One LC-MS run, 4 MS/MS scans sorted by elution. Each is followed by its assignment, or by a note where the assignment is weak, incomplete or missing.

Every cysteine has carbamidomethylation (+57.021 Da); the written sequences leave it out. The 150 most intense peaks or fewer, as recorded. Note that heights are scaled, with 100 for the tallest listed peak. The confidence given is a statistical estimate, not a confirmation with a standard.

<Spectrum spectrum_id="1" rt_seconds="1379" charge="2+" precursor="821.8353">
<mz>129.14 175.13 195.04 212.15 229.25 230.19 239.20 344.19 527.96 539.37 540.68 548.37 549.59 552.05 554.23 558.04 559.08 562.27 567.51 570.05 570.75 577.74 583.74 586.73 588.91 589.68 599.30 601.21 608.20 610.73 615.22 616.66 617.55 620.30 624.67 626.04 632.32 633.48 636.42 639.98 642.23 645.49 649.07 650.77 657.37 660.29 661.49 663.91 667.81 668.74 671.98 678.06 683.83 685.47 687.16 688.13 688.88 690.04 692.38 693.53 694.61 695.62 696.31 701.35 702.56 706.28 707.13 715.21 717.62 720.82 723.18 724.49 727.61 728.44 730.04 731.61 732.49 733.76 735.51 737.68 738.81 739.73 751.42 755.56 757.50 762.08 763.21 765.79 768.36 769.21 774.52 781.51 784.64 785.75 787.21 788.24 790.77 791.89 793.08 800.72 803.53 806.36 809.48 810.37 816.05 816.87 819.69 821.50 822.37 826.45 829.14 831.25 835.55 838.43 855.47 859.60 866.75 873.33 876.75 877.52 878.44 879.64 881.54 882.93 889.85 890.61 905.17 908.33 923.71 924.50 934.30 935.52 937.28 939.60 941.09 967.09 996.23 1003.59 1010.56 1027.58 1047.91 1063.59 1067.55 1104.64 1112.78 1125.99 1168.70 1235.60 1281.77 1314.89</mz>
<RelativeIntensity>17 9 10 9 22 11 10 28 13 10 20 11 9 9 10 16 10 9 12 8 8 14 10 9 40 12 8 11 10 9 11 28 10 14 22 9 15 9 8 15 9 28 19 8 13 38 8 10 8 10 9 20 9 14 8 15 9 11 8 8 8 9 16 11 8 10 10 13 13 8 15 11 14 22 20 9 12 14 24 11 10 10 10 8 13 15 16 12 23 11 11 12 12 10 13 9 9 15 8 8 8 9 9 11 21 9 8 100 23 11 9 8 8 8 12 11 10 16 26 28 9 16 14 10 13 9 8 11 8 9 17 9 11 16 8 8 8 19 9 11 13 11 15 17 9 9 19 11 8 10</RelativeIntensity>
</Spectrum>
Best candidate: NNDMTGSNIENM[Oxidation]MR
Reliability: 50%
Competing matches: NNDMTGSNIENMM[Oxidation]R, 40%
Source protein: Large ribosomal subunit protein uL11 (rplK, P57150)
Neutral mass: 1641.656 Da
What each peak is, taking the likeliest candidate:
y1	175.13
b2-NH3	212.15
b2	229.25
b3	344.19
a5	548.37
y4	567.51
b6-H2O	615.22
y5	696.31
y6	809.48
y7	923.71
y8	1010.56
y9	1067.55
y10	1168.70

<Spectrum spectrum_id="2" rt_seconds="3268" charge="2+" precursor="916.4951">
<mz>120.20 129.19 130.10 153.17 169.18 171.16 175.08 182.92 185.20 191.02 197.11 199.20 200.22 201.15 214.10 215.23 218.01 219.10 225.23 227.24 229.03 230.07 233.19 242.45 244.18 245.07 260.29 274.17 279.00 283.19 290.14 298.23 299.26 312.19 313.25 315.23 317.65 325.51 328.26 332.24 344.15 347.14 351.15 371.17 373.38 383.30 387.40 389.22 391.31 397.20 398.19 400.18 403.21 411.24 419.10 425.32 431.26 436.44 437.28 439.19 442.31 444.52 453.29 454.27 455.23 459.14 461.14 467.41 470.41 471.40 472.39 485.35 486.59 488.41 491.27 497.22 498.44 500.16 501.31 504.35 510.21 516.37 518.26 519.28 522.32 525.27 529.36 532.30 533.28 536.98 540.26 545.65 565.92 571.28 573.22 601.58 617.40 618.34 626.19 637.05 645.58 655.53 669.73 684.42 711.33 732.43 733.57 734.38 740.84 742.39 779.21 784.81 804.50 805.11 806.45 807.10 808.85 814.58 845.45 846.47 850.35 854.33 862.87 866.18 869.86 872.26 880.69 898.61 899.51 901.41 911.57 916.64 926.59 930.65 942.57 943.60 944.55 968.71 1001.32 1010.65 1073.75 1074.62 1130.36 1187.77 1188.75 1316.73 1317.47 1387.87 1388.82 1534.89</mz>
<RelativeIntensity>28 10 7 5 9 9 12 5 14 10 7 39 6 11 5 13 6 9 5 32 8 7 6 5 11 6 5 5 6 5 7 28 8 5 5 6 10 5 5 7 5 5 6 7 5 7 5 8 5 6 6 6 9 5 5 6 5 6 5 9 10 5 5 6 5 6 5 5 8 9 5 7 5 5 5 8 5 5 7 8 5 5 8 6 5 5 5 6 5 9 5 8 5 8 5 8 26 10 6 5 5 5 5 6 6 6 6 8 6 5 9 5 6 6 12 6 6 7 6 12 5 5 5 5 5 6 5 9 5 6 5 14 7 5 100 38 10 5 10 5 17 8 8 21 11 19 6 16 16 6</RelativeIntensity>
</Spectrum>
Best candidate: LIAFAENMPIDVMLVR
Reliability: 99%
Elemental formula: C83H138N20O22S2
Mass error: +1.1 ppm
Source protein: ATP phosphoribosyltransferase (hisG, P57200)
Neutral mass: 1830.976 Da
What each peak is:
imm(F)	120.20
y1	175.08
a2	199.20
b2	227.24
y2	274.17
b3	298.23
y3	387.40
a5	488.41
y4-NH3	501.31
b5	516.37
y4	518.26
y5	617.40
y5 13C	618.34
y6	732.43
b7-NH3	742.39
y7	845.45
y8	942.57
y8 13C	943.60
y9	1073.75
y9 13C	1074.62
y10	1187.77
y10 13C	1188.75
y11	1316.73
y12	1387.87
y12 13C	1388.82
y13	1534.89

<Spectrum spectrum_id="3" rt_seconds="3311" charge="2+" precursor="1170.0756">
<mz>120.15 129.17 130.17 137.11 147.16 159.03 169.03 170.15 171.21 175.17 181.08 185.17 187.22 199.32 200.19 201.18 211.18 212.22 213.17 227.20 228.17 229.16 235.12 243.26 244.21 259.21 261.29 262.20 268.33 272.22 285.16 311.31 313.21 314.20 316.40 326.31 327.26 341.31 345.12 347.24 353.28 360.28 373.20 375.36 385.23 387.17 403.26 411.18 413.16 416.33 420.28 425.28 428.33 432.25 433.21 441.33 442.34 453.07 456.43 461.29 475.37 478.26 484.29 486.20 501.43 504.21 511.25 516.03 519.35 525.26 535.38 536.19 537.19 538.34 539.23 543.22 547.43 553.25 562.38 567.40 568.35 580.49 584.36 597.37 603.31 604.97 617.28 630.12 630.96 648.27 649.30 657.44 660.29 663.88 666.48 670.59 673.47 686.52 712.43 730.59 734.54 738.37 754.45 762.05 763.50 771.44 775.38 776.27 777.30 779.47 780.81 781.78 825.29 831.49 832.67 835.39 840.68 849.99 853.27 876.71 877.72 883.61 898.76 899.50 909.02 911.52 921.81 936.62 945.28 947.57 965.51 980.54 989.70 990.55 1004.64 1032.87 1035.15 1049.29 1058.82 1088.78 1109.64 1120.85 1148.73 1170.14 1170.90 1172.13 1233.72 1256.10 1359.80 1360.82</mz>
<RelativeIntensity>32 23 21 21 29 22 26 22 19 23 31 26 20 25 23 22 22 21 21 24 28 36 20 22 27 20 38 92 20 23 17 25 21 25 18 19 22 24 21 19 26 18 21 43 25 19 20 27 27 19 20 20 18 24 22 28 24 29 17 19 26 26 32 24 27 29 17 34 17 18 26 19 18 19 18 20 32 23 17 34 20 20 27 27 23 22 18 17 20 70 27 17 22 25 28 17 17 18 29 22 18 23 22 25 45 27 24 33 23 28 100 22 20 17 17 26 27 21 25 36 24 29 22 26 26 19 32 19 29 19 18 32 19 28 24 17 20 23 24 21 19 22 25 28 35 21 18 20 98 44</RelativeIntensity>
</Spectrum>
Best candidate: NM[Oxidation]IGSFWQPSSVIIDIDCLK
Reliability: 99%
Elemental formula: C104H163N25O32S2
Mass error: +1.2 ppm
Source protein: 3-dehydroquinate synthase (aroB, P57604)
Neutral mass: 2338.137 Da
What each peak is:
imm(F)	120.15
y1-H2O	129.17
y1	147.16
y2-NH3	243.26
b2-H2O	244.21
b2	262.20
a3	347.24
b3	375.36
y3-NH3	403.26
y3	420.28
b4	432.25
b5	519.35
y4	535.38
y5 or b6-H2O	648.27
b6	666.48
y6	763.50
b7-NH3	835.39
y7	876.71
y7 13C	877.72
b8	980.54
y8	989.70
y9	1088.78
y12	1359.80
y12 13C	1360.82

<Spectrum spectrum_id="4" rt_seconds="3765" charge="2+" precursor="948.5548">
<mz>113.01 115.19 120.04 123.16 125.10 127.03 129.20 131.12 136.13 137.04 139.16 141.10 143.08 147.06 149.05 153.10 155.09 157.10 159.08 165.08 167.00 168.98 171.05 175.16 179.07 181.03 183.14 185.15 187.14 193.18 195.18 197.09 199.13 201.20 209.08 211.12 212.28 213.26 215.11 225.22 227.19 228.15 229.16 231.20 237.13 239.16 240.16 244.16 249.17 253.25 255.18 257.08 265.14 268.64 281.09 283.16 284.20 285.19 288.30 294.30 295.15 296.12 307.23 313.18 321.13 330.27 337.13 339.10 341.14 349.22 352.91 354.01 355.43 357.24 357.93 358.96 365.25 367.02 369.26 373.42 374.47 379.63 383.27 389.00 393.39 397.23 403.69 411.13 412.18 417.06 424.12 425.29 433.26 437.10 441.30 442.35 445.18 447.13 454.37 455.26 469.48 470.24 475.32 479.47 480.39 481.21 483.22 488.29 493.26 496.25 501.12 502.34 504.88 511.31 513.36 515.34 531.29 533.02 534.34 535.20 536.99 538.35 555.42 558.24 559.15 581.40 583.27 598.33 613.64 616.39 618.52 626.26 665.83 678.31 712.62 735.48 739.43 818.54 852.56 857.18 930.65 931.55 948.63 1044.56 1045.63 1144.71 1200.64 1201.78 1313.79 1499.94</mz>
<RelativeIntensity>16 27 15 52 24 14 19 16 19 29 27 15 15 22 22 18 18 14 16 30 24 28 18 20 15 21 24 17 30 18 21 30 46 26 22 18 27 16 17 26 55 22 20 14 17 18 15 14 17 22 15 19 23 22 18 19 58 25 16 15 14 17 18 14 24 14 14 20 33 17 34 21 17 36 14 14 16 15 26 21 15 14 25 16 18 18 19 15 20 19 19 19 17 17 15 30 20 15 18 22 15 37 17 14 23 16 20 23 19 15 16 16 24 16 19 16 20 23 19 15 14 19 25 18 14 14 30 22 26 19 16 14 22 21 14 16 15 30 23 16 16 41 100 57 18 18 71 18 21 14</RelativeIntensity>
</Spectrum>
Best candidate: IIGIGEIGVLISDELNIK
Reliability: 99%
Elemental formula: C86H150N20O27
Mass error: -1.5 ppm
Source protein: 4-hydroxy-tetrahydrodipicolinate reductase (dapB, P57246)
Neutral mass: 1895.095 Da
What each peak is:
y1	147.06
a2	199.13
b2	227.19
b3	284.20
a4	369.26
b4	397.23
b5	454.37
b6	583.27
y5	616.39
b8-H2O	735.48
y7	818.54
b9	852.56
y8	931.55
y9	1044.56
y9 13C	1045.63
y11	1200.64
y11 13C	1201.78
y12	1313.79
y14	1499.94

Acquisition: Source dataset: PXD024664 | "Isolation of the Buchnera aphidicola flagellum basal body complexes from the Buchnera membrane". The material is from Buchnera aphidicola str. APS (Acyrthosiphon pisum). Sample details: strain: APS (symbiont of Acyrthosiphon pisum); material: Buchnera cells isolated from pea aphids; host: Acyrthosiphon pisum line LSR1, 4th instar. The sample was digested using trypsin. Instrument of acquisition: Orbitrap Fusion. Fragments were measured at unit resolution, so match them within 0.5 m/z.